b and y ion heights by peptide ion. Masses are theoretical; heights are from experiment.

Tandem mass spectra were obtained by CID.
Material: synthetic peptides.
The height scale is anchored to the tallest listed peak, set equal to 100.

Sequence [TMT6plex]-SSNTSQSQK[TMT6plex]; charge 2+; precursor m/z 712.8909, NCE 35
BEGIN PEAKS
317.20 : 43 (b1)
360.22 : 11 (y4++)
376.28 : 76 (y1)
404.23 : 20 (b2)
454.26 : 3 (y6++)
504.33 : 41 (y2)
518.28 : 57 (b3)
554.79 : 2 (y8++)
591.37 : 100 (y3)
619.32 : 50 (b4)
706.36 : 26 (b5)
719.42 : 13 (y4)
806.46 : 85 (y5)
834.42 : 58 (b6)
907.50 : 28 (y6)
921.45 : 45 (b7)
1021.55 : 29 (y7)
1049.51 : 49 (b8)
1108.58 : 38 (y8)
END PEAKS

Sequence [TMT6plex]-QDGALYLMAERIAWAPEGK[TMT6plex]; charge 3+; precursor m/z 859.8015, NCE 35
BEGIN PEAKS
330.20 : 6 (y4++)
358.23 : 7 (b1)
376.28 : 14 (y1)
433.30 : 29 (y2)
473.26 : 38 (b2)
530.28 : 4 (b3)
562.34 : 4 (y3)
601.31 : 12 (b4)
628.87 : 21 (y9++)
659.39 : 68 (y4)
693.39 : 9 (y10++)
714.40 : 17 (b5)
728.91 : 20 (y11++)
730.43 : 30 (y5)
739.39 : 21 (b11++)
794.43 : 18 (y12++)
795.93 : 38 (b12++)
831.45 : 30 (b13++)
877.46 : 16 (b6)
916.51 : 20 (y6)
924.49 : 29 (b14++)
932.50 : 14 (y14++)
960.01 : 51 (b15++)
987.55 : 14 (y7)
989.05 : 17 (y15++)
990.55 : 19 (b7)
1008.53 : 3 (b16++)
1024.56 : 6 (y16++)
1053.07 : 100 (y17++)
1073.05 : 27 (b17++)
1100.63 : 15 (y8)
1101.56 : 18 (b18++)
1110.59 : 41 (y18++)
1121.59 : 14 (b8)
1192.62 : 7 (b9)
1256.73 : 2 (y9)
1321.67 : 9 (b10)
1456.81 : 1 (y11)
1590.85 : 1 (b12)
1661.89 : 2 (b13)
1847.97 : 2 (b14)
1919.00 : 4 (b15)
END PEAKS

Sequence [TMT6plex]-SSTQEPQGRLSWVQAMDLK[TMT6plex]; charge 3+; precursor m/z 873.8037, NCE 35
BEGIN PEAKS
317.20 : 4 (b1)
376.28 : 25 (y1)
404.23 : 1 (b2)
489.36 : 53 (y2)
505.28 : 4 (b3)
600.81 : 11 (b9++)
604.39 : 11 (y3)
610.34 : 3 (y8++)
633.34 : 8 (b4)
657.35 : 4 (b10++)
700.87 : 9 (b11++)
710.40 : 3 (y10++)
735.43 : 12 (y4)
762.38 : 39 (b5)
788.45 : 5 (y11++)
793.91 : 8 (b12++)
806.46 : 14 (y5)
816.96 : 8 (y12++)
843.44 : 20 (b13++)
859.44 : 9 (b6)
907.47 : 20 (b14++)
929.51 : 63 (y14++)
934.52 : 12 (y6)
942.99 : 14 (b15++)
987.49 : 5 (b7)
994.04 : 9 (y15++)
1008.51 : 8 (b16++)
1033.59 : 7 (y7)
1044.52 : 3 (b8)
1058.06 : 8 (y16++)
1066.03 : 100 (b17++)
1108.59 : 5 (y17++)
1122.57 : 13 (b18++)
1152.10 : 11 (y18++)
1200.62 : 4 (b9)
1219.67 : 3 (y8)
1306.70 : 4 (y9)
1400.73 : 1 (b11)
1419.79 : 3 (y10)
END PEAKS

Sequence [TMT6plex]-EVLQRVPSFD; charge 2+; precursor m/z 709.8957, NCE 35
BEGIN PEAKS
281.11 : 12 (y2)
359.21 : 43 (b1)
360.69 : 5 (y6++)
368.15 : 3 (y3)
428.27 : 100 (b5++)
458.28 : 36 (b2)
465.20 : 43 (y4)
477.80 : 30 (b6++)
481.26 : 1 (y8++)
526.33 : 10 (b7++)
530.79 : 1 (y9++)
564.27 : 11 (y5)
569.84 : 63 (b8++)
571.37 : 46 (b3)
643.38 : 81 (b9++)
699.42 : 21 (b4)
720.37 : 12 (y6)
848.43 : 17 (y7)
855.52 : 26 (b5)
954.59 : 27 (b6)
961.51 : 36 (y8)
1060.58 : 42 (y9)
1138.68 : 5 (b8)
END PEAKS

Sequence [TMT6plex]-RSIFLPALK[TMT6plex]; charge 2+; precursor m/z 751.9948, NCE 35
BEGIN PEAKS
376.28 : 57 (y1)
385.77 : 1 (y5++)
386.27 : 17 (b1)
423.77 : 1 (b5++)
459.30 : 2 (y6++)
472.30 : 5 (b6++)
473.30 : 9 (b2)
489.36 : 27 (y2)
507.82 : 5 (b7++)
559.36 : 3 (y8++)
560.40 : 77 (y3)
564.36 : 2 (b8++)
586.39 : 9 (b3)
657.45 : 100 (y4)
733.46 : 28 (b4)
770.53 : 17 (y5)
846.54 : 40 (b5)
917.60 : 19 (y6)
943.59 : 3 (b6)
1014.63 : 14 (b7)
1030.69 : 15 (y7)
1117.72 : 32 (y8)
1127.71 : 37 (b8)
END PEAKS

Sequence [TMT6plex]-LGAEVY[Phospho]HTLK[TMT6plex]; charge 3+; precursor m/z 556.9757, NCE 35
BEGIN PEAKS
343.25 : 8 (b1)
364.24 : 14 (y4++)
376.28 : 48 (y1)
400.28 : 3 (b2)
471.31 : 7 (b3)
485.75 : 16 (y5++)
489.36 : 72 (y2)
535.29 : 26 (y6++)
540.26 : 53 (b7++)
590.41 : 100 (y3)
599.81 : 2 (y7++)
600.36 : 36 (b4)
635.33 : 2 (y8++)
647.33 : 12 (b9++)
663.84 : 7 (y9++)
699.42 : 37 (b5)
727.47 : 12 (y4)
942.45 : 35 (b6)
970.50 : 1 (y5)
END PEAKS

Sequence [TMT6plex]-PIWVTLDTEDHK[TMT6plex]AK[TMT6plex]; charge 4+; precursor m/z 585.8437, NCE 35
BEGIN PEAKS
314.55 : 23 (y4+++)
352.89 : 6 (y5+++)
376.28 : 61 (y1)
395.90 : 3 (y6+++)
402.79 : 20 (y3++)
429.59 : 39 (y7+++)
440.31 : 23 (b2)
447.31 : 30 (y2)
467.93 : 17 (y8+++)
471.32 : 63 (y4++)
505.62 : 23 (y9+++)
528.83 : 41 (y5++)
539.31 : 31 (y10+++)
572.33 : 37 (y11+++)
593.35 : 13 (y6++)
626.39 : 46 (b3)
632.02 : 26 (b12+++)
634.36 : 10 (y12+++)
643.88 : 39 (y7++)
655.70 : 21 (b13+++)
672.05 : 6 (y13+++)
701.39 : 100 (y8++)
725.45 : 31 (b4)
757.93 : 43 (y9++)
768.90 : 11 (b11++)
804.57 : 3 (y3)
808.46 : 64 (y10++)
826.50 : 20 (b5)
857.99 : 7 (y11++)
939.59 : 4 (b6)
941.63 : 4 (y4)
951.03 : 1 (y12++)
983.05 : 1 (b13++)
1054.61 : 7 (b7)
1399.73 : 3 (b10)
END PEAKS

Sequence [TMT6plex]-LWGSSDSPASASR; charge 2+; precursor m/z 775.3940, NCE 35
BEGIN PEAKS
343.25 : 21 (b1)
420.22 : 1 (y4)
491.26 : 1 (y5)
529.33 : 12 (b2)
586.36 : 6 (b3)
588.31 : 8 (y6)
673.39 : 6 (b4)
675.34 : 100 (y7)
760.42 : 9 (b5)
790.37 : 2 (y8)
875.45 : 91 (b6)
877.40 : 7 (y9)
962.48 : 14 (b7)
964.43 : 6 (y10)
1021.45 : 25 (y11)
1130.57 : 5 (b9)
1207.53 : 34 (y12)
1217.60 : 3 (b10)
1288.64 : 3 (b11)
1375.67 : 4 (b12)
END PEAKS

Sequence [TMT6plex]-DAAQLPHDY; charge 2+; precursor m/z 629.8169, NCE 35
BEGIN PEAKS
345.20 : 3 (b1)
416.23 : 2 (b2)
434.17 : 9 (y3)
481.77 : 30 (b7++)
487.27 : 4 (b3)
531.22 : 43 (y4)
539.28 : 73 (b8++)
615.33 : 29 (b4)
644.30 : 4 (y5)
728.41 : 100 (b5)
825.47 : 4 (b6)
914.44 : 2 (y8)
962.53 : 1 (b7)
END PEAKS

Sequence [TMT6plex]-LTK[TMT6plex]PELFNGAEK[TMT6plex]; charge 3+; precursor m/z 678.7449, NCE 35
BEGIN PEAKS
343.25 : 11 (b1)
376.28 : 20 (y1)
401.28 : 31 (b3++)
444.30 : 5 (b2)
449.81 : 2 (b4++)
504.29 : 1 (y7++)
505.32 : 16 (y2)
514.33 : 100 (b5++)
570.87 : 43 (b6++)
576.36 : 11 (y3)
617.34 : 4 (y9++)
633.38 : 34 (y4)
644.41 : 52 (b7++)
701.43 : 53 (b8++)
729.94 : 14 (b9++)
747.42 : 31 (y5)
765.46 : 18 (b10++)
795.97 : 13 (y10++)
801.56 : 6 (b3)
829.98 : 31 (b11++)
846.49 : 23 (y11++)
894.49 : 26 (y6)
1007.57 : 20 (y7)
1027.66 : 3 (b5)
1140.74 : 4 (b6)
1233.67 : 19 (y9)
1287.81 : 2 (b7)
END PEAKS

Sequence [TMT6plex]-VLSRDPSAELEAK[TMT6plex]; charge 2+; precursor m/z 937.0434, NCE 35
BEGIN PEAKS
329.24 : 5 (b1)
376.28 : 9 (y1)
442.32 : 5 (b2)
447.31 : 20 (y2)
528.31 : 1 (b8++)
529.35 : 3 (b3)
576.36 : 7 (y3)
592.83 : 2 (b9++)
649.37 : 2 (b10++)
685.46 : 9 (b4)
689.44 : 18 (y4)
713.89 : 8 (b11++)
716.39 : 2 (y11++)
749.41 : 3 (b12++)
772.93 : 3 (y12++)
800.48 : 87 (b5)
818.48 : 5 (y5)
889.52 : 4 (y6)
976.55 : 2 (y7)
984.57 : 1 (b7)
1055.60 : 14 (b8)
1073.60 : 100 (y8)
1184.65 : 15 (b9)
1188.63 : 10 (y9)
1297.73 : 4 (b10)
1344.73 : 1 (y10)
1426.77 : 19 (b11)
1431.76 : 2 (y11)
1497.81 : 5 (b12)
1544.85 : 2 (y12)
END PEAKS